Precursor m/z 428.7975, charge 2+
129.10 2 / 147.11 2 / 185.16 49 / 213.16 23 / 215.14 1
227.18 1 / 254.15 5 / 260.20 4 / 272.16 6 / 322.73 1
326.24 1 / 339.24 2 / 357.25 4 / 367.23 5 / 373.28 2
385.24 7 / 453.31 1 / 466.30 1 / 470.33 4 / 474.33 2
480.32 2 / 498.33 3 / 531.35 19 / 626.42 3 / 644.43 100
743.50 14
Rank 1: LVLGTLIK (very high, 99%)
Modifications: none
Formula: C41H77N9O10
Theoretical neutral mass: 855.5793 Da
Matched intensity: 91%
Neutral mass: 855.580 Da
Order taken from the database: none
Assigned peaks: 147.11 y1+ | 185.16 a2+ | 213.16 b2+ | 215.14 int. TL | 227.18 int. LI | 254.15 int. LGT-H2O | 260.20 y2+ | 272.16 int. LGT | 326.24 b3+ | 373.28 y3+ | 385.24 int. LGTL | 466.30 b5-H2O+ | 474.33 y4+ | 531.35 y5+ | 626.42 y6-H2O+ | 644.43 y6+ | 743.50 y7+

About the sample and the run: The biological material was derived from Cicer arietinum. Protease: trypsin. Data were collected on TripleTOF 6600.